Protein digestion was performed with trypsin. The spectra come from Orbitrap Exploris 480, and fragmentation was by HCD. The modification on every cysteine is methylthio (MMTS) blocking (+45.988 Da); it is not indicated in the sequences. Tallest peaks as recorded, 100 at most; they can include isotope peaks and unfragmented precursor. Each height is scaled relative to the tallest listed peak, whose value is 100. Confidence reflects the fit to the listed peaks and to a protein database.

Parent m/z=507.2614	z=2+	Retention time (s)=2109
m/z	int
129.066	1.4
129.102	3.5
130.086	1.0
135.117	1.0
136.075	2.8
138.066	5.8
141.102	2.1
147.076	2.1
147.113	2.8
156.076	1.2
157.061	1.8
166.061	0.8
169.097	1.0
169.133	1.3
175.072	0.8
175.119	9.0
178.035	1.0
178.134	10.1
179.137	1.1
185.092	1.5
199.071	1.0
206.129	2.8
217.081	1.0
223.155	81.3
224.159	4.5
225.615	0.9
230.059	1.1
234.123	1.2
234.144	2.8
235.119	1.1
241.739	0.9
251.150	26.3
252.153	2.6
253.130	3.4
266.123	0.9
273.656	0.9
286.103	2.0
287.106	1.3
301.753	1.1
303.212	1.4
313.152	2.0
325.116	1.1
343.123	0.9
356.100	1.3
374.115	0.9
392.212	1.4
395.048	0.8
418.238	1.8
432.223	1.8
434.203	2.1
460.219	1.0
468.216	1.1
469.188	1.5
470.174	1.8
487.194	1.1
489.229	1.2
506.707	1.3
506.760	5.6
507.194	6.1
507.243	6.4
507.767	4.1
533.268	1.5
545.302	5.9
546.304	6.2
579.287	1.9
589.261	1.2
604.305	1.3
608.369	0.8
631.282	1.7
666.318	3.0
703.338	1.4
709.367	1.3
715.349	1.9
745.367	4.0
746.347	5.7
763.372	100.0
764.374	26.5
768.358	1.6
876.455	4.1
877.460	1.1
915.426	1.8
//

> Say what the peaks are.
int. GA = 129.066 | y(1) = 175.119 | int. PS = 185.092 | a(2) = 223.155 | a(2)+i = 224.159 | b(2) = 251.150 | b(2)+i = 252.153 | int. PSGA = 313.152 | y(3)-NH3 = 434.203 | int. PSGAF = 460.219 | y(5) = 579.287 | int. PSGAFE = 589.261 | y(6) = 666.318 | y(7)-H2O = 745.367 | y(7)-NH3 = 746.347 | y(7) = 763.372 | y(7)+i = 764.374 | y(8) = 876.455 | y(8)+i = 877.460

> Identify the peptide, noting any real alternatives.
- HIPSGAFER, probability 0.99